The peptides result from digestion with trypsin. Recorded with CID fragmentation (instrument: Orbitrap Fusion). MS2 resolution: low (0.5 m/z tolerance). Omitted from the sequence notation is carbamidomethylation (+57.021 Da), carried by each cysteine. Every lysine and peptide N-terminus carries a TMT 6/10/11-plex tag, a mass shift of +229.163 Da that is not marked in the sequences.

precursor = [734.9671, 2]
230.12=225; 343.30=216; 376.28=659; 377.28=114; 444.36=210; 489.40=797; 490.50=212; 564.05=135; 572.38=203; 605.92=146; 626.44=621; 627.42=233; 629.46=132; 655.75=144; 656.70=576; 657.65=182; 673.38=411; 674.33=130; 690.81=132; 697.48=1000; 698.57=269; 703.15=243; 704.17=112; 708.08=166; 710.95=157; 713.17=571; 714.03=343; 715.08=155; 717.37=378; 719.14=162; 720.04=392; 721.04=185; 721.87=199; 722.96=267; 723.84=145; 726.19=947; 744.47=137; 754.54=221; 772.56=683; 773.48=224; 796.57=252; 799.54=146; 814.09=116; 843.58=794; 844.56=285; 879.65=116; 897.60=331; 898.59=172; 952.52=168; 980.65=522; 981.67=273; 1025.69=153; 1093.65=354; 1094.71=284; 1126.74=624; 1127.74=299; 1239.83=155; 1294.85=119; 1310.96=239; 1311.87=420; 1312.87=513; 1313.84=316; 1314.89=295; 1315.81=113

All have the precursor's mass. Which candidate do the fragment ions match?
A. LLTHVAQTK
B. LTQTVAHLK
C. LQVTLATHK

LTQTVAHLK (B). b and y ion matches: 5 for A, 17 for B and 5 for C.

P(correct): 0.99
Peaks accounted for: 343.30 b1, 376.28 y1, 377.28 y1 isotope, 444.36 b2, 489.40 y2, 490.50 y2 isotope, 564.05 y8++, 572.38 b3, 626.44 y3, 627.42 y3 isotope, 673.38 b4, 674.33 b4 isotope, 697.48 y4, 698.57 y4 isotope, 726.19 p-H2O++, 744.47 a5, 754.54 b5-H2O, 772.56 b5, 773.48 b5 isotope, 796.57 y5, 843.58 b6, 844.56 b6 isotope, 897.60 y6, 898.59 y6 isotope, 980.65 b7, 981.67 b7 isotope, 1025.69 y7, 1093.65 b8, 1094.71 b8 isotope, 1126.74 y8, 1127.74 y8 isotope